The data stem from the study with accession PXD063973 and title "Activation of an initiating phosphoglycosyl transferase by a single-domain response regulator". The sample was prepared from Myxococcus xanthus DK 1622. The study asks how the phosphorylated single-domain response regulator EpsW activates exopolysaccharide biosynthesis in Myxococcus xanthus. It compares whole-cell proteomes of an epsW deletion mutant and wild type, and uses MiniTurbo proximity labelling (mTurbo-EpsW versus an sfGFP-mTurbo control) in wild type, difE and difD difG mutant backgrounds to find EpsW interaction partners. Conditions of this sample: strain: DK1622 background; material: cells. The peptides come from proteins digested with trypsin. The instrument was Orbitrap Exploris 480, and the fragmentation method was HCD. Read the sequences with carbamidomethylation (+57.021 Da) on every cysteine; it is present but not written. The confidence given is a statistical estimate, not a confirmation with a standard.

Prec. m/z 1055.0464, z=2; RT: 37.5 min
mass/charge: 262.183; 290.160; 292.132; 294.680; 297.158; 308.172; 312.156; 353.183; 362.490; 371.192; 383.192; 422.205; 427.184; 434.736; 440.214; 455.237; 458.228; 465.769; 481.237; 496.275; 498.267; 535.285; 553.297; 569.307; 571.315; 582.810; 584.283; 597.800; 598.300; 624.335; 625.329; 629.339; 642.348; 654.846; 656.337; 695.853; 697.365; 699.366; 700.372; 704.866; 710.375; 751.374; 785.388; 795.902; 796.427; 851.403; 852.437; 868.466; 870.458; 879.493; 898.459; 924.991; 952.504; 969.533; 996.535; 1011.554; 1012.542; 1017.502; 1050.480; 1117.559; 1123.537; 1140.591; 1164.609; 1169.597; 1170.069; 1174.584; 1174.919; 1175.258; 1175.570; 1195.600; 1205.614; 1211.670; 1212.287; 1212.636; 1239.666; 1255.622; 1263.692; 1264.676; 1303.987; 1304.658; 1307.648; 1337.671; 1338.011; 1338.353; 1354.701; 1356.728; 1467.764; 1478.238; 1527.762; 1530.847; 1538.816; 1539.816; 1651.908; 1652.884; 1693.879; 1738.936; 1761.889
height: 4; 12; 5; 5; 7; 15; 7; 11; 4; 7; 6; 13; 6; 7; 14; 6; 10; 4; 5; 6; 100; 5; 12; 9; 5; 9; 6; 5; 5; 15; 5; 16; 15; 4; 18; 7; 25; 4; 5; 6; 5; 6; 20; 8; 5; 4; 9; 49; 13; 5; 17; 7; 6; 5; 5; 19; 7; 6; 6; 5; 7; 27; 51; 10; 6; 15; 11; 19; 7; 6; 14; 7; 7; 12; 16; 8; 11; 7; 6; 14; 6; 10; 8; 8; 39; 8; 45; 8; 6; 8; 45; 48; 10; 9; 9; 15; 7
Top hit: ELQSLALDVELLESAPPER (prob. 90%)
PTMs: none | Mass error: -10.4 ppm | Matched intensity: 49% | Bond coverage: 13 of 18 | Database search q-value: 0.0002 | Source protein: DNA-directed RNA polymerase subunit beta (rpoB, Q1D7U3) | Species: Myxococcus xanthus | Precursor neutral mass: 2108.078 Da
Fragment assignments: 353.183 (b3-H2O); 371.192 (b3); 440.214 (b4-H2O); 458.228 (b4); 481.237 (y4-NH3); 498.267 (y4); 553.297 (b5-H2O); 569.307 (y5); 571.315 (b5); 624.335 (b6-H2O); 625.329 (b6-NH3); 642.348 (b6); 656.337 (y6); 785.388 (y7); 852.437 (b8-H2O); 870.458 (b8); 898.459 (y8); 924.991 (y17-H2O++); 952.504 (b9-NH3); 969.533 (b9); 1011.554 (y9); 1140.591 (y10); 1211.670 (b11); 1239.666 (y11); 1337.671 (y12-NH3); 1354.701 (y12); 1467.764 (y13); 1538.816 (y14); 1539.816 (y14 M+1); 1651.908 (y15); 1738.936 (y16)